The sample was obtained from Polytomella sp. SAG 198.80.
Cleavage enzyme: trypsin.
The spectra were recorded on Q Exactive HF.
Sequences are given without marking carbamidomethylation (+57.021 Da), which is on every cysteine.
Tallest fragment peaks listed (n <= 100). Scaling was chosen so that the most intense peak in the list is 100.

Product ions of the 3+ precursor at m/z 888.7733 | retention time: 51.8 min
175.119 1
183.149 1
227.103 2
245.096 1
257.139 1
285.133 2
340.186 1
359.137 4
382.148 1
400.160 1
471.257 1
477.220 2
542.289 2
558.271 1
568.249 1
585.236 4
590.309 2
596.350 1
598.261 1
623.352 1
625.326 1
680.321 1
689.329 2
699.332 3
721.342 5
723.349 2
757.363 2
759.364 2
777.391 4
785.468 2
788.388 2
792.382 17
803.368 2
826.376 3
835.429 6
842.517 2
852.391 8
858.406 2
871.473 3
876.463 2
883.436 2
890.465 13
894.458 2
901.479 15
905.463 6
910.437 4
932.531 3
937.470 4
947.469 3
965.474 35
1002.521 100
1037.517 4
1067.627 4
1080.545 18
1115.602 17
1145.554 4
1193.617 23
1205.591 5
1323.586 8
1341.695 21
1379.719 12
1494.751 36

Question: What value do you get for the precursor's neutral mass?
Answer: The neutral mass is 2663.298 Da, from (m/z − 1.00728) × 3.

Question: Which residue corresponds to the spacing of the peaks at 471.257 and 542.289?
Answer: Delta = 71.032; match: alanine (A) (residue mass 71.037).

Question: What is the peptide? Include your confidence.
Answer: KGDAVAM[Oxidation]YLPM[Oxidation]NPELPIAMLACAR - 99%

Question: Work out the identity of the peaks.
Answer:
175.119 → y1
227.103 → PE internal
245.096 → PM[Oxidation] internal
340.186 → PEL internal
359.137 → PM[Oxidation]N internal
471.257 → b5
477.220 → y4
542.289 → b6
585.236 → PM[Oxidation]NPE internal
590.309 → y5
625.326 → b7-CH4SO
689.329 → b7
721.342 → y6
788.388 → b8-CH4SO
792.382 → y7
852.391 → b8
901.479 → b9-CH4SO
905.463 → y8
947.469 → b9-H2O
965.474 → b9
1002.521 → y9
1115.602 → y10
1145.554 → b11-CH4SO
1323.586 → b12
1341.695 → y12

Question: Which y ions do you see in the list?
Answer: y1, y4, y5, y6, y7, y8, y9, y10 and y12.